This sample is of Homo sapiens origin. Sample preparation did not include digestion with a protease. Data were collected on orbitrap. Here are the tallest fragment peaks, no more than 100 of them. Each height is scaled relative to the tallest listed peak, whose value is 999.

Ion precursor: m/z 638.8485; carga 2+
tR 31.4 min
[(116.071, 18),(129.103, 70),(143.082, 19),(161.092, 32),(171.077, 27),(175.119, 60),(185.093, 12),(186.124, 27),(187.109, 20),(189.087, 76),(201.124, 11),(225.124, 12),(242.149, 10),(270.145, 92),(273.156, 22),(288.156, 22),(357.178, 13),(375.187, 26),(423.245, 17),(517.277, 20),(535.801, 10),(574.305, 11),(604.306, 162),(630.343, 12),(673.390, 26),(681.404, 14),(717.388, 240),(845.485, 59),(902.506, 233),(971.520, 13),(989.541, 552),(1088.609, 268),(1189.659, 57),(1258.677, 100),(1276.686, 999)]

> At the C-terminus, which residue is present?
It is arginine (R).

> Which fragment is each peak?
161.092 a2
171.077 b2-H2O
175.119 y1
186.124 GK internal
187.109 VS internal
189.087 b2
201.124 TV internal
270.145 b3-H2O
273.156 SGK internal
288.156 b3
357.178 b4-H2O
375.187 b4
423.245 y7²⁺
517.277 y4
535.801 y10-H2O²⁺
604.306 y5
673.390 b7
717.388 y6
845.485 y7
902.506 y8
971.520 y9-H2O
989.541 y9
1088.609 y10
1189.659 y11
1276.686 p

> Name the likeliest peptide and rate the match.
- STVSGKLSNVER (almost certain, 99%)

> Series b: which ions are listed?
b2, b3, b4 and b7.

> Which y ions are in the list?
y1, y4, y5, y6, y7, y8, y9, y10 and y11.

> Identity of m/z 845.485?
Ion: y7. m/z: 845.485. Corresponds to the last 7 residues (KLSNVER), charge 1+.

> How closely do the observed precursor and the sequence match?
Theory gives m/z 638.8464; the error is then +3.3 ppm.